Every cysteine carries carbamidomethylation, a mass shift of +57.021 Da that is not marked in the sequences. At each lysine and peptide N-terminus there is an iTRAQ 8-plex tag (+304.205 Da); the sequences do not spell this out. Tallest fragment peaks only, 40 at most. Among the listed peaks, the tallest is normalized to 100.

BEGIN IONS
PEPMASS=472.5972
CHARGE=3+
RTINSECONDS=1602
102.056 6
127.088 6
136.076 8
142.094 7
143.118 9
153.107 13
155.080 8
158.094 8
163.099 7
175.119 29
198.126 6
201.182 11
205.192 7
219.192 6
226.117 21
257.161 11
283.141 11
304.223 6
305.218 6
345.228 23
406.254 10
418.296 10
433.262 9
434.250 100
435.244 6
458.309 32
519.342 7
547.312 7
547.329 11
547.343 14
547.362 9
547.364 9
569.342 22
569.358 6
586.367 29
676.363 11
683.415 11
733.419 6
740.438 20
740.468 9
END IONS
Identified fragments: 175.119 [y1]; 345.228 [y3]; 458.309 [y4]; 586.367 [y5]; 683.415 [y6]; 740.438 [y7]; 435.244 [y8++]; 434.250 [b1]; 547.343 [b2]; 158.094 [y1-NH3]; 257.161 [y2-NH3]; 569.342 [y5-NH3]; 406.254 [a1]; 519.342 [a2]; 127.088 [int. GP-CO]; 155.080 [int. GP]; 226.117 [int. PQ]; 283.141 [int. GPQ]; 102.056 [immonium E]
Peptide matches:
1. ELEGPQIAVR 90%
Calculated mass: 1414.8087 Da | Error: -27.4 ppm | Protein match: Golgi associated, gamma adaptin ear containing, ARF binding protein 3 (GGA3, A0ABI8AJS6) | Position in protein: 59-68 | Taxon: Felis catus | Observed mass: 1414.770 Da

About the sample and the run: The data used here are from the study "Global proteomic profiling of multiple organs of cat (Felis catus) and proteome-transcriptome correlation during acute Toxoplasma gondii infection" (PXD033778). The sample originates from Felis catus. Cats were orally infected with Toxoplasma gondii PRU cysts or given PBS, and six organs were harvested on day 7 post-infection. iTRAQ 8-plex proteomics compared infected and control cats in each organ. Sample conditions: time: 7 days post-infection. Proteins were cut into peptides with trypsin. Measurements were performed with TripleTOF 5600 as the instrument.